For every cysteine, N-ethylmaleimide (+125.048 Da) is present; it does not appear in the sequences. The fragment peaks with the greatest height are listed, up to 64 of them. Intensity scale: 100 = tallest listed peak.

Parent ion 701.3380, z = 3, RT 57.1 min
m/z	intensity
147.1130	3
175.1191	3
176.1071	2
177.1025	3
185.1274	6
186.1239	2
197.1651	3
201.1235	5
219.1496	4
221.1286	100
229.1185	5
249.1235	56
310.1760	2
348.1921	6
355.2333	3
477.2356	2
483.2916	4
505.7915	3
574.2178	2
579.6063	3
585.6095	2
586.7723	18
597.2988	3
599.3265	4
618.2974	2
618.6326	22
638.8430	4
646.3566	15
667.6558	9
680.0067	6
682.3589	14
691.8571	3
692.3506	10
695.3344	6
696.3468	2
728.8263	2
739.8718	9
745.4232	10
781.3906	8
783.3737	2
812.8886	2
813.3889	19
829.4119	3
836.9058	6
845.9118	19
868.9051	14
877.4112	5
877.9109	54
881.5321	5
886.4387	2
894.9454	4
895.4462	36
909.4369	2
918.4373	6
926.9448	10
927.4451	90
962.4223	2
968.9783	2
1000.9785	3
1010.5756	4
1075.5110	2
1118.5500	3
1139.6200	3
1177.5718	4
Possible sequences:
- TFVEM(+15.99)DSHEEK(+8.01)VYQAVR(+10.01): near certain, 99%
Molecular formula: C78[13C]12H138N18[15N]6O31S; Cleavages seen: 15 of 16; Neutral mass: 2100.992 Da; Residues the ladder does not order: A15-V16
Annotation: 185.1274 y(1) | 201.1235 int VE-CO | 221.1286 a(2) | 229.1185 int VE | 249.1235 b(2) | 348.1921 b(3) | 355.2333 y(3) | 477.2356 b(4) | 483.2916 y(4) | 505.7915 y(8)++ | 585.6095 y(14)+++ | 618.6326 y(15)+++ | 638.8430 y(10)++ | 646.3566 y(5) | 667.6558 y(16)+++ | 680.0067 parent-CH4SO+++ | 682.3589 y(11)++ | 695.3344 parent-H2O+++ | 728.8263 b(12)++ | 739.8718 y(12)++ | 745.4232 y(6) | 781.3906 y(13)-CH4SO++ | 813.3889 y(13)++ | 845.9118 y(14)-CH4SO++ | 868.9051 y(14)-H2O++ | 877.9109 y(14)++ | 881.5321 y(7) | 895.4462 y(15)-CH4SO++ | 918.4373 y(15)-H2O++ | 927.4451 y(15)++ | 968.9783 y(16)-CH4SO++ | 1000.9785 y(16)++ | 1010.5756 y(8) | 1139.6200 y(9)

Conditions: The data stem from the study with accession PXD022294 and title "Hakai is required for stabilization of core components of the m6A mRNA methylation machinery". Taxon: Drosophila melanogaster. Sample conditions: strain: S2R+; material: cells; silac mix: Hakai knockdown (heavy) vs lacZ control knockdown (light), forward. The sample was digested using trypsin. The spectra come from Q Exactive Plus, and fragmentation was by HCD.